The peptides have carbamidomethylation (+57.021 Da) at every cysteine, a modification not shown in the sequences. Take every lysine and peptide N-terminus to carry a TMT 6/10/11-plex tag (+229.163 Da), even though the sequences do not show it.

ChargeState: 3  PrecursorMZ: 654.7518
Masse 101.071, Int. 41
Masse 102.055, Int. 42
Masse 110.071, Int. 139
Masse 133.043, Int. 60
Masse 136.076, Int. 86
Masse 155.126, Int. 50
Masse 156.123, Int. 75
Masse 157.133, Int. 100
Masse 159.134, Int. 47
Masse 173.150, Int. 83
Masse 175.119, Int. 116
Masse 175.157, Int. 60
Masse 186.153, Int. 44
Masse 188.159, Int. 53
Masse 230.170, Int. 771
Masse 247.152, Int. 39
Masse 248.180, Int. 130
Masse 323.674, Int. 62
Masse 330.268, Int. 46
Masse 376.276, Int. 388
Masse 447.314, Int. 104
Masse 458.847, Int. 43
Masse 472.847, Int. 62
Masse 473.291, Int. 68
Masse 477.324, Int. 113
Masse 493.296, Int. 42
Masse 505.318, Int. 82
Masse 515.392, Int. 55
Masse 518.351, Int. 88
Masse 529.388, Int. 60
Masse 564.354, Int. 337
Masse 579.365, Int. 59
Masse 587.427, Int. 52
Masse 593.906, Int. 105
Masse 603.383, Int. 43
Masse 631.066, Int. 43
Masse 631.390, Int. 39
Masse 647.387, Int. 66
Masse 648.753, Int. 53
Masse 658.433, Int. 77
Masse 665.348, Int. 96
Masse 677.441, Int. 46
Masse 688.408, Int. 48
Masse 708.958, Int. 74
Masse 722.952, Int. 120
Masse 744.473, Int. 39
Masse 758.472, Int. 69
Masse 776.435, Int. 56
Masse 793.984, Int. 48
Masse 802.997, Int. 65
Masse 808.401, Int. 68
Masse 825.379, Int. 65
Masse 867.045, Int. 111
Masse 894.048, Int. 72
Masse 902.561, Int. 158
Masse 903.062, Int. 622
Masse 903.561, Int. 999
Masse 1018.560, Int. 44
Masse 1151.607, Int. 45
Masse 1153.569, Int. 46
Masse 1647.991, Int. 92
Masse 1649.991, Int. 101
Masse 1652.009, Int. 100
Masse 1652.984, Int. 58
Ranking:
- KKIEEEAAK - 99%
Modified residues: only the fixed ones
Calculated mass: 1961.2333 Da
Bonds covered: 8 of 8
Order taken from the database: none
Assigned peaks: 102.055 imm E, 230.170 whole tag, 376.276 y1, 447.314 y2, 472.847 b2(2+), 518.351 y3, 529.388 b3(2+), 587.427 b1, 593.906 b4(2+), 647.387 y4, 648.753 p-H2O(3+), 658.433 b5(2+), 688.408 y8(2+), 722.952 b6(2+), 758.472 b7(2+), 776.435 y5, 793.984 b8(2+), 1018.560 y7

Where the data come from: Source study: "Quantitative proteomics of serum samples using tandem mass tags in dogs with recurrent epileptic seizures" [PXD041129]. The sample analysed here came from Canis lupus. Serum proteomes of dogs were compared across four groups: healthy controls, idiopathic epilepsy with antiepileptic medication, idiopathic epilepsy without medication, and structural epilepsy. Samples were labeled with TMT six-plex and pooled with an internal standard. Experimental condition: material: serum. Cleavage enzyme: trypsin. MS instrument: Q Exactive.